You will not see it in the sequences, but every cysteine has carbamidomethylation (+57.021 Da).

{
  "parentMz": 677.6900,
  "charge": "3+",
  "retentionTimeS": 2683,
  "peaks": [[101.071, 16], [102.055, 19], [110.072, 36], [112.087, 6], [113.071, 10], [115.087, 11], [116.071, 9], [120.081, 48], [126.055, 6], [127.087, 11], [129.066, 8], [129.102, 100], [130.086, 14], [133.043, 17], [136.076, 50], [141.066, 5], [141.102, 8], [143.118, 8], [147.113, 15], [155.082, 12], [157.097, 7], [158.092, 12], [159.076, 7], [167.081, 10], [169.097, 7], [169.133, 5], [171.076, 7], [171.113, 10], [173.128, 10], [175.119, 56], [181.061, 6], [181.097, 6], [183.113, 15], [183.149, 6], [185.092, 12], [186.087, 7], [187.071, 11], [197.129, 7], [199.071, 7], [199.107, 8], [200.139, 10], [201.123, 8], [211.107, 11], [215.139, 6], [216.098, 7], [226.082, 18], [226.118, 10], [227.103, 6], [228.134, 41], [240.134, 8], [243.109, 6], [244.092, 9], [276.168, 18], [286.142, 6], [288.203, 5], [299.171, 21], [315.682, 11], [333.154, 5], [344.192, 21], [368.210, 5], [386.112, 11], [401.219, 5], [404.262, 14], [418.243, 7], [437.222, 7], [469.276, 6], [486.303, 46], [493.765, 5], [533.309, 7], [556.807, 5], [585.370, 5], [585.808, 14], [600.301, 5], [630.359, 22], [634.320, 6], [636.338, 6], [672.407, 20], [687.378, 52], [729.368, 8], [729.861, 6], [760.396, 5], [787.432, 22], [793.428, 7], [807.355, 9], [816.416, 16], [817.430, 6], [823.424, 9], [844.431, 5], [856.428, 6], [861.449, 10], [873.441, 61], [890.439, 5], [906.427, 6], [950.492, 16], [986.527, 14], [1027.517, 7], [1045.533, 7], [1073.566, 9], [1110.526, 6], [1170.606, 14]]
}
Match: LNAFKADTPSLGEGPEKTR
P(correct): 99%
Mods: none
Chemical formula: C88H143N25O30
Mass error: +2.4 ppm
Intensity explained: 57%
Matched peaks: imm(E) 102.055, imm(R-NH3) 112.087, imm(F) 120.081, GP-CO internal 127.087, LG-CO internal 143.118, GP internal 155.082, PS-CO internal 157.097, y1-NH3 158.092, AD-CO internal 159.076, PS-H2O internal 167.081, LG internal 171.113, SL-CO internal 173.128, y1 175.119, TP-H2O internal 181.097, SL-H2O internal 183.113, PS internal 185.092, NA internal 186.087, AD internal 187.071, TP internal 199.107, a2 200.139, SL internal 201.123, b2-NH3 211.107, GEG-H2O internal 226.082, PE internal 227.103, b2 228.134, GEG internal 244.092, y2 276.168, TPS internal 286.142, b3 299.171, y5++ 315.682, NAF internal 333.154, y6++ 344.192, y3 404.262, AFKA internal 418.243, y8++ 437.222, y9++ 493.765, y4 533.309, y11++ 585.808, y5 630.359, y12++ 636.338, y6 687.378, y14++ 729.368, b7 760.396, y7 816.416, b8-NH3 844.431, y8-NH3 856.428, b8 861.449, y8 873.441, y18-H2O++ 950.492, y9 986.527, b10-H2O 1027.517, b10 1045.533, y10 1073.566, y11 1170.606

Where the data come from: Origin (species): Homo sapiens. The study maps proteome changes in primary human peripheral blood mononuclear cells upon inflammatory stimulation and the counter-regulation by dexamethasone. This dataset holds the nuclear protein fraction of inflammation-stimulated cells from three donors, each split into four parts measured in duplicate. The sample: material: peripheral blood mononuclear cells; treatment: inflammatory stimulation; extract: nuclear proteins; method: Q Exactive LC-MS/MS. Protease: trypsin. Fragmentation method: HCD.